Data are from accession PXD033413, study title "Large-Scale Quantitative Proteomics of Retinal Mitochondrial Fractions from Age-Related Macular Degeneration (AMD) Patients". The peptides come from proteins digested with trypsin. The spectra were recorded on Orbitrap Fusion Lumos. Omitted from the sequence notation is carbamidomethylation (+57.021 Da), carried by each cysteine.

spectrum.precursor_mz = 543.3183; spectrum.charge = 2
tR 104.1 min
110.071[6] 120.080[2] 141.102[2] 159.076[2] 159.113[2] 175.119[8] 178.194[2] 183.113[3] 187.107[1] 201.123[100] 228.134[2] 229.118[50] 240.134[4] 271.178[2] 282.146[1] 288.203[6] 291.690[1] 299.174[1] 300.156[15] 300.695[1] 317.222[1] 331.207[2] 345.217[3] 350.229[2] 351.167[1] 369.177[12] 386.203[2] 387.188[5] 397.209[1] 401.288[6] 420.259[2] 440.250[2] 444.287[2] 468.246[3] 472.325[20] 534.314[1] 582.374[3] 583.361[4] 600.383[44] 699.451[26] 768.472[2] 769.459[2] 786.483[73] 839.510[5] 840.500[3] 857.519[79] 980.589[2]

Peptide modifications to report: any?
No modifications to list.

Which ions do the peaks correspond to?
internal AS at 159.076, internal SV-CO at 159.113, y1 at 175.119, internal SV at 187.107, a2 at 201.123, internal VQ at 228.134, b2 at 229.118, y2-NH3 at 271.178, b3-H2O at 282.146, y2 at 288.203, internal VQA at 299.174, b3 at 300.156, y5++ at 300.695, y6++ at 350.229, b4-H2O at 369.177, internal ASVQ at 386.203, b4 at 387.188, y3 at 401.288, y8-H2O++ at 420.259, b5-H2O at 468.246, y4 at 472.325, prec-H2O++ at 534.314, y5-NH3 at 583.361, y5 at 600.383, y6 at 699.451, y7-H2O at 768.472, y7-NH3 at 769.459, y7 at 786.483, y8-H2O at 839.510, y8-NH3 at 840.500, y8 at 857.519

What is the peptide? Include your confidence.
- DLASVQALLR, almost certain

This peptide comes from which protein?
Spectrin alpha chain, non-erythrocytic 1 (SPTAN1, Q13813), residues 286 to 295.

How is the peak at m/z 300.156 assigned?
Assignment for m/z 300.156: b3, i.e. the first 3 residues (DLA), charge 1+.